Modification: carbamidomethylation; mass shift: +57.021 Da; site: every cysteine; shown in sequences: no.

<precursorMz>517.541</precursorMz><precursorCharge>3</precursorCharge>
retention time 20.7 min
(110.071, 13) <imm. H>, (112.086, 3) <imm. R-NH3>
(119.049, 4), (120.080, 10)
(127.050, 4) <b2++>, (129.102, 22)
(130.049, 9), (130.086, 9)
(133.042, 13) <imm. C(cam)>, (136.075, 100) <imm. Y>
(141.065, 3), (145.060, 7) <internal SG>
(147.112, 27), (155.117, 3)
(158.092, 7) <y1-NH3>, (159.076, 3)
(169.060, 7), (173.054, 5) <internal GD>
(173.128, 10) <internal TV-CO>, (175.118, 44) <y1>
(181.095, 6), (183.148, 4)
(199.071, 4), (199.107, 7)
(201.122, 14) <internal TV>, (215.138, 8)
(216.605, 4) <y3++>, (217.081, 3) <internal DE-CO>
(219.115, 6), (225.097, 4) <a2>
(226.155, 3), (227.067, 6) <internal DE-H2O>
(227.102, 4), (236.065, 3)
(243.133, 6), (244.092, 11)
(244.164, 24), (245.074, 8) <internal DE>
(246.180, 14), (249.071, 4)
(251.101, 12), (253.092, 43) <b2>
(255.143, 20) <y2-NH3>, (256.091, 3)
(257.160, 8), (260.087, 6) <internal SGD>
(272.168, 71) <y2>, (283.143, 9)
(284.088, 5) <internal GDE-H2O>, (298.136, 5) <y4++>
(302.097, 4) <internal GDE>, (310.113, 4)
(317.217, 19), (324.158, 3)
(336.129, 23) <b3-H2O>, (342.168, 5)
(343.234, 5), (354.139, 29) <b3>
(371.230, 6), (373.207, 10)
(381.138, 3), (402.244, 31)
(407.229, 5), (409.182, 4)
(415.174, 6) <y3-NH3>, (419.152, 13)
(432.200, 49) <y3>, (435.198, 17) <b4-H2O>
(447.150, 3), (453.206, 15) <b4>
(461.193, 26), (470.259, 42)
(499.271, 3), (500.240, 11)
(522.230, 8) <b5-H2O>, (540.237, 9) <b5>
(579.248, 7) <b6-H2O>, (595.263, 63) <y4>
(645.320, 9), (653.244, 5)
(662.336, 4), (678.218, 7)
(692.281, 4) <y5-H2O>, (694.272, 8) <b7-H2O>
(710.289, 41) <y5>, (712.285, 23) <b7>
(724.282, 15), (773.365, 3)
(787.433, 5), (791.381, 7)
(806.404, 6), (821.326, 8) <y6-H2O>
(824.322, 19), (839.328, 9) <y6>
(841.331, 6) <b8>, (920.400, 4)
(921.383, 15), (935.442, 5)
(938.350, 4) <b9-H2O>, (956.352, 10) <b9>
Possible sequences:
- DHTVSGDEDYCPR	0.99
Mods: only the fixed ones
Elemental formula: C62H91N19O26S
Theoretical neutral mass: 1549.6103 Da
Share of listed intensity explained: 58%
Backbone bonds with an ion: 10 of 12
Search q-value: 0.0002
Source protein: Tyrosine-protein kinase BAZ1B (BAZ1B, Q9UIG0)
Species: Homo sapiens
Precursor neutral mass: 1549.601 Da
Residues the ladder does not order: D1-H2, G6-D7

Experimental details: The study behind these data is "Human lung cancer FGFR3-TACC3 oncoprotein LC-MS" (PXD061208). Sampled organism(s): Homo sapiens. Sample details: strain: A549; material: cell lysate immunoprecipitate; genotype: FGFR3 overexpression; extract: anti-FLAG immunoprecipitation. Proteins were proteolysed with trypsin. The measurements used Orbitrap Exploris 480 as the mass spectrometer and HCD for fragmentation.